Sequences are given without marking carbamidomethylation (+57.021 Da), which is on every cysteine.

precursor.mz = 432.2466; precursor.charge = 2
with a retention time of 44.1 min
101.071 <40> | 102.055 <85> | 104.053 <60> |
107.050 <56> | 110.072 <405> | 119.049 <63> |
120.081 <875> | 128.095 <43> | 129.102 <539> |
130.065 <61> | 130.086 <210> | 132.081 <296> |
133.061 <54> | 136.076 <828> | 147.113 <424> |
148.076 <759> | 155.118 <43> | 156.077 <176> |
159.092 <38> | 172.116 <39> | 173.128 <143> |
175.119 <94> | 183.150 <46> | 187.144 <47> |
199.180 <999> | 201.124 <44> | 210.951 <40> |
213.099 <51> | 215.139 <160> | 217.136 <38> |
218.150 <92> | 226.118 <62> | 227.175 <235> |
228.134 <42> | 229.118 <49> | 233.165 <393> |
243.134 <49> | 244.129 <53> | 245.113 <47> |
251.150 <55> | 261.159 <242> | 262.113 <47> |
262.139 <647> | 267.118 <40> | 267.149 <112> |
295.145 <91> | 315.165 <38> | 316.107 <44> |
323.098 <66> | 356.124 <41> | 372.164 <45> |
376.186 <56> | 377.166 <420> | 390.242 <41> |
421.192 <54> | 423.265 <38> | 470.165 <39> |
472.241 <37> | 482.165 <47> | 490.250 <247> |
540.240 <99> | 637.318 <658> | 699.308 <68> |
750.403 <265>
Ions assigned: 120.081 = imm(F), 129.102 = y1-H2O, 130.086 = y1-NH3, 147.113 = y1, 199.180 = a2, 201.124 = internal LD-CO, 227.175 = b2, 229.118 = internal LD, 233.165 = internal LF-CO, 244.129 = y2-H2O, 245.113 = y2-NH3, 261.159 = internal LF, 262.139 = y2, 376.186 = internal FLD, 377.166 = y3, 472.241 = y4-H2O, 490.250 = y4, 637.318 = y5, 750.403 = y6
Candidate sequences:
#1 ILFLDDK	99%
Mods: none
Formula: C41H66N8O12
Theoretical neutral mass: 862.4800 Da
Intensity explained: 57%
Bond coverage: 6 of 6
From protein: Histone-lysine N-methyltransferase SETDB1 (SETDB1, Q15047)
Protein positions: 377-383
Stretches of unproven order: none

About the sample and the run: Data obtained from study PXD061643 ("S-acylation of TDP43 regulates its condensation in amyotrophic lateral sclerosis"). Source species: Homo sapiens. Sample conditions: strain: SH-SY5Y; material: cells; genotype: TurboID-TDP43 wild type; extract: streptavidin pull-down. Proteins were digested with trypsin. Fragment spectra were generated by HCD and measured on Q Exactive.